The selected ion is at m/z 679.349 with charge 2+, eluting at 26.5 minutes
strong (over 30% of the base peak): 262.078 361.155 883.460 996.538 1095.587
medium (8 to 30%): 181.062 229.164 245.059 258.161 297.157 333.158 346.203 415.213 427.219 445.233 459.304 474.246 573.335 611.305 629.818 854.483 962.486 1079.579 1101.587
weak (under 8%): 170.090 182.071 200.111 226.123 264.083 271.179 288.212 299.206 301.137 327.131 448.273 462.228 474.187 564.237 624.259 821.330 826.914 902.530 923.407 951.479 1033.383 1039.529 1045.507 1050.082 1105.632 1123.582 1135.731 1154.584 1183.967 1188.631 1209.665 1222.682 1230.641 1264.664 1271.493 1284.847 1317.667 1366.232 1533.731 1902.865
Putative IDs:
1) NM[Oxidation]VLFYNLAQK selected as M+1, firm
Mods: oxidation on M2 | Calculated mass: 1355.6908 Da | Explained intensity: 51% | Order not shown by the fragments: N1-M2, F5-Y6, A9-K11
Peak assignments:
  346.20 y3
  459.30 y4
  573.34 y5
  883.46 y7
  996.54 y8
  1095.59 y9
  262.08 b2
  361.16 b3
  474.25 b4
  245.06 b2-NH3
  297.16 b3-CH4SO
  333.16 a3
  462.23 int YNLA

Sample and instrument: The sample: organism: Acanthamoeba castellanii; material: trophozoite cells; method: SDS-PAGE gel bands, nanoESI LC-MS/MS. Enzymatic digestion was performed using trypsin.